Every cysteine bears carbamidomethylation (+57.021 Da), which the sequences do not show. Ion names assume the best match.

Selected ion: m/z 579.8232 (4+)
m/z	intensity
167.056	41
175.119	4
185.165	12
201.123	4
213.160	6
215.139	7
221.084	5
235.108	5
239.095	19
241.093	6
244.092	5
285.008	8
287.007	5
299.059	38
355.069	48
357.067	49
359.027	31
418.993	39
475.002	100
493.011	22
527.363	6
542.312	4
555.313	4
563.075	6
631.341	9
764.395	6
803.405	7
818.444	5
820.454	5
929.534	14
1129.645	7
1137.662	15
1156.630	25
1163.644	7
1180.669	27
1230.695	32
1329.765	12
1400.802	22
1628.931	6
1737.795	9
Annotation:
527.363  y5
929.534  y9
1129.645  y11
1230.695  y12
1329.765  y13
1400.802  y14
803.405  b8
215.139  a2
Ranking: {"ELIDFAGGIAVTSLGHAHPALVK": "90%"}
Modifications: none; Chemical formula: C106H170N28O30; Calculated monoisotopic mass: 2315.2638 Da; Precursor error: -0.0 ppm; Bonds covered: 7 of 22; Organism: Pseudomonas aeruginosa; Neutral mass: 2315.264 Da; Order taken from the database: E1-G8, S13-L14, G15-H18, P19-K23

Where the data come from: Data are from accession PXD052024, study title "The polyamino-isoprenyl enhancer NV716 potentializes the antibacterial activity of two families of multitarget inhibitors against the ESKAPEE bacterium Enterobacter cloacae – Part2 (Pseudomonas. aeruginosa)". The specimen is from Pseudomonas aeruginosa BWHPSA046. The peptides result from digestion with trypsin. Which instrument? Q Exactive Plus. These are deconvoluted peaks, so an ion of higher charge, the precursor included, can appear at its 1+ m/z.